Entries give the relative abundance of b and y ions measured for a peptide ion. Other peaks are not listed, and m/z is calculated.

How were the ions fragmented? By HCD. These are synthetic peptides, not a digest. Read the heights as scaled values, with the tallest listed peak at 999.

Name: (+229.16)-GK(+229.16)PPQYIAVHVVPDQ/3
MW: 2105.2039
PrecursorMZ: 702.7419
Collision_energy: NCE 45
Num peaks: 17
147.08 170 y1
262.10 270 y2
287.19 20 b1
322.73 80 b2^2+
359.16 190 y3
371.25 40 b3^2+
483.81 699 b5^2+
565.34 999 b6^2+
621.88 619 b7^2+
644.45 140 b2
657.40 619 b8^2+
706.94 60 b9^2+
966.61 20 b5
1129.68 40 b6
1242.76 20 b7
1313.80 30 b8
1412.87 10 b9

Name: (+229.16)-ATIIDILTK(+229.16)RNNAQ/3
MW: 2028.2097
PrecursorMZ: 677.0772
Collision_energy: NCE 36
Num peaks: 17
301.21 220 b1
402.26 180 b2
515.34 270 b3
530.81 100 y7^2+
587.35 130 y8^2+
602.30 70 y5
628.42 110 b4
643.89 999 y9^2+
714.47 130 b9^2+
743.45 869 b5
757.95 160 y11^2+
814.49 120 y12^2+
856.53 170 b6
865.01 180 y13^2+
969.62 60 b7
1060.61 90 y7
1173.69 60 y8

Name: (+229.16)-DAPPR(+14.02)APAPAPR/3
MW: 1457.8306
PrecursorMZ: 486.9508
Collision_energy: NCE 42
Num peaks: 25
172.11 30 y3^2+
175.12 270 y1
220.63 50 y4^2+
256.15 60 y5^2+
272.17 150 y2
304.68 40 y6^2+
343.21 50 y3
345.20 410 b1
390.73 150 b5^2+
416.23 999 b2
425.26 10 y8^2+
426.25 90 b6^2+
440.26 420 y4
473.78 30 y9^2+
474.78 30 b7^2+
510.30 400 b8^2+
511.30 180 y5
513.29 170 b3
522.31 90 y10^2+
557.83 500 y11^2+
558.82 220 b9^2+
594.34 130 b10^2+
608.35 549 y6
679.39 260 y7
1019.58 30 b8

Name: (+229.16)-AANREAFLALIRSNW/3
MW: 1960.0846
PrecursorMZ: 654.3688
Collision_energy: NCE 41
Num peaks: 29
205.10 190 y1
301.21 230 b1
319.14 30 y2
321.70 240 b4^2+
372.24 200 b2
386.22 110 b5^2+
406.17 20 y3
421.74 80 b6^2+
486.29 160 b3
495.27 180 b7^2+
551.81 350 b8^2+
562.27 70 y4
587.33 999 b9^2+
643.87 460 b10^2+
675.36 100 y5
700.42 90 b11^2+
738.41 40 y12^2+
771.43 30 b5
788.44 140 y6
830.95 20 y14^2+
842.47 40 b6
859.48 240 y7
972.56 150 y8
989.54 30 b7
1102.62 30 b8
1119.63 60 y9
1173.66 30 b9
1190.67 50 y10
1319.71 20 y11

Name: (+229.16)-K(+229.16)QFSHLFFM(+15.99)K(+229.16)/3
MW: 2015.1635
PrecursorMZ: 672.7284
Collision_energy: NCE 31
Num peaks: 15
376.28 350 y1
431.78 100 b3^2+
475.30 150 b4^2+
523.31 100 y2
543.83 999 b5^2+
600.37 949 b6^2+
670.38 200 y3
673.90 500 b7^2+
747.44 150 b8^2+
817.45 350 y4
820.95 50 b9^2+
862.56 50 b3
930.53 749 y5
949.59 100 b4
1086.65 50 b5

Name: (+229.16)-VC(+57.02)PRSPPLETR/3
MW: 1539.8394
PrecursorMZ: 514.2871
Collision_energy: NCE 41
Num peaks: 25
175.12 480 y1
276.17 999 y2
308.18 50 y5^2+
329.24 300 b1
356.70 100 y6^2+
371.72 400 b4^2+
400.22 20 y7^2+
405.21 50 y3
415.23 280 b5^2+
463.76 50 b6^2+
478.27 10 y8^2+
489.27 569 b2
512.28 150 b7^2+
518.29 100 y4
526.80 60 y9^2+
568.83 210 b8^2+
586.32 30 b3
606.81 70 y10^2+
615.35 450 y5
633.35 250 b9^2+
683.87 60 b10^2+
712.40 450 y6
742.42 20 b4
799.43 230 y7
829.46 10 b5

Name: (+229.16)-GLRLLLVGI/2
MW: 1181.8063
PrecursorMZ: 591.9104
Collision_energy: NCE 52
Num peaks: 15
132.10 384 y1
189.12 346 y2
287.19 577 b1
335.23 500 b4^2+
391.78 423 b5^2+
392.28 115 y7^2+
400.28 999 b2
448.32 115 b6^2+
514.36 615 y5
556.38 308 b3
627.44 154 y6
669.46 192 b4
782.54 154 b5
783.55 77 y7
895.63 77 b6